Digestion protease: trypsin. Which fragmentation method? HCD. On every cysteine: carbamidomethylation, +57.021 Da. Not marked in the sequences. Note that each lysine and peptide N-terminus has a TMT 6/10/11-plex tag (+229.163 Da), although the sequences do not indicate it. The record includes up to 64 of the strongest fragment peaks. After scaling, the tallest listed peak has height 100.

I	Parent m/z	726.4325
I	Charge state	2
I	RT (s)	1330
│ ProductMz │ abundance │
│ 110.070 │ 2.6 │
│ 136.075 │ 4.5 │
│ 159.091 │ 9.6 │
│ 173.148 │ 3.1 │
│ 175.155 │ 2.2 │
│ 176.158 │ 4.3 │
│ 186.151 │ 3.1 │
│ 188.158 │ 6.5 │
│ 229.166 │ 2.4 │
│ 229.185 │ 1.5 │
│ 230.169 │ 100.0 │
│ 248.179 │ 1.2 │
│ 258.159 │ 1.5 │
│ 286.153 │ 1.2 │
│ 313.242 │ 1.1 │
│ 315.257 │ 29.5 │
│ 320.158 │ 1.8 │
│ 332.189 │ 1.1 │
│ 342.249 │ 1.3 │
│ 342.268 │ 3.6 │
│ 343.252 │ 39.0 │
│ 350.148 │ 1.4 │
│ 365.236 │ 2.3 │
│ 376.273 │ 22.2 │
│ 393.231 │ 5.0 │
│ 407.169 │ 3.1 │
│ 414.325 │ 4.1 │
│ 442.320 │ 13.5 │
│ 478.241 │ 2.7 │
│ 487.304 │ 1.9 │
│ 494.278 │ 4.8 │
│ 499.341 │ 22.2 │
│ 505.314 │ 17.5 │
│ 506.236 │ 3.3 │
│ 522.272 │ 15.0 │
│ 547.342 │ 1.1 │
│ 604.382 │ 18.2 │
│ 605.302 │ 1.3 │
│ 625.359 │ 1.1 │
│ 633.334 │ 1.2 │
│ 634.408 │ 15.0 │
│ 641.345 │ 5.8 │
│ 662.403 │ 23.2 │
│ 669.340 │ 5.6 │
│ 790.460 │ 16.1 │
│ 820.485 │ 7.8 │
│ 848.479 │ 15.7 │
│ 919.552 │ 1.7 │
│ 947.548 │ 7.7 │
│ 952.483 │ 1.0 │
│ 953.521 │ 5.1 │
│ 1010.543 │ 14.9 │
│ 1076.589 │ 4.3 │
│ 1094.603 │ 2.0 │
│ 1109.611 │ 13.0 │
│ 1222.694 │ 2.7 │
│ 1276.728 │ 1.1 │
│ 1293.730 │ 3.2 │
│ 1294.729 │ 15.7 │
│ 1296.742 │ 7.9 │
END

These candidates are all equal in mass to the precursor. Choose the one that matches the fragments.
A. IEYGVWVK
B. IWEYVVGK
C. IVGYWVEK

C = IVGYWVEK.

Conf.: 0.99
Matched peaks: imm(Y) 136.075 | imm(W) 159.091 | cleaved tag 230.169 | internal WV-28 258.159 | internal WV 286.153 | a1 315.257 | internal VGY 320.158 | b1 343.252 | internal YW 350.148 | y1 376.273 | internal GYW 407.169 | a2 414.325 | b2 442.320 | y2-18 487.304 | b3 499.341 | y2 505.314 | internal VGYW 506.236 | y3 604.382 | a4 634.408 | b4 662.403 | y4 790.460 | a5 820.485 | b5 848.479 | a6 919.552 | b6 947.548 | y5 953.521 | y6 1010.543 | b7 1076.589 | y7 1109.611